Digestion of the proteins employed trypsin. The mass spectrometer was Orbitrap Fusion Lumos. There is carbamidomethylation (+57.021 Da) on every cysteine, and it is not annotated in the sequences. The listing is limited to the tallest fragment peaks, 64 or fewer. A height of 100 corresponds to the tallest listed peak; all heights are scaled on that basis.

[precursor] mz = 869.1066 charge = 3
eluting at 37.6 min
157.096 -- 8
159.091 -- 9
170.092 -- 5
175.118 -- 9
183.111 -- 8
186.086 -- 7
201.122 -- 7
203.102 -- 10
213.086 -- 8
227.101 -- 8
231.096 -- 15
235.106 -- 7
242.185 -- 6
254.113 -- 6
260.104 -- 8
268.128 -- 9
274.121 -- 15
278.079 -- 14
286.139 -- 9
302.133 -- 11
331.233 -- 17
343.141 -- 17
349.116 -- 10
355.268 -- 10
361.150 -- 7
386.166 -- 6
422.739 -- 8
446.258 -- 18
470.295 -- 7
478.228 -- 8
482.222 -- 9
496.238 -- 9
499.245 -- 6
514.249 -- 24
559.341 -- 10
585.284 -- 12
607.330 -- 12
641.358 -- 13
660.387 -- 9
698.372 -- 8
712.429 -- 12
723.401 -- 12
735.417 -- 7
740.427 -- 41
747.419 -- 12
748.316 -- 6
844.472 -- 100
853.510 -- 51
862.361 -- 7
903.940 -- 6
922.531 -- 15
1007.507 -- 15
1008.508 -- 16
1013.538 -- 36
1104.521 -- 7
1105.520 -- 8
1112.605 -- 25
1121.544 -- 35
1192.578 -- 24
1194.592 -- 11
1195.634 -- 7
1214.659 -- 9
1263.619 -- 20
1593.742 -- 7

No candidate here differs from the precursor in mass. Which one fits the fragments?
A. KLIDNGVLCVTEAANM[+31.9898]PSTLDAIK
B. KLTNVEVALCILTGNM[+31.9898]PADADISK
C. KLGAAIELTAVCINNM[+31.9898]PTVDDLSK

A fits best. Count the b and y ions that match: 20 for A, 1 for B and 1 for C.

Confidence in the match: 0.90
Peaks accounted for: int. GV (157.096), int. VT-H2O (183.111), int. AN (186.086), int. VT (201.122), int. TE-CO (203.102), int. TE-H2O (213.086), int. TE (231.096), b2 (242.185), int. CV (260.104), int. PST-H2O (268.128), int. LC (274.121), int. NM[+31.9898] (278.079), int. PST (286.139), int. TEA (302.133), y3 (331.233), int. CVT-H2O (343.141), int. ANM[+31.9898] (349.116), b3 (355.268), int. CVT (361.150), int. DNGV (386.166), y8^2+ (422.739), y4 (446.258), b4 (470.295), int. PSTLD (514.249), y5 (559.341), int. PSTLDA (585.284), b11^2+ (607.330), b6 (641.358), y6 (660.387), a7 (712.429), b7-NH3 (723.401), b7 (740.427), y7 (747.419), y8 (844.472), b8 (853.510), y9 (1007.507), y9 isotope (1008.508), b9 (1013.538), y10-NH3 (1104.521), y10-NH3 isotope (1105.520), b10 (1112.605), y10 (1121.544), y11 (1192.578), b11-H2O (1195.634), y12 (1263.619)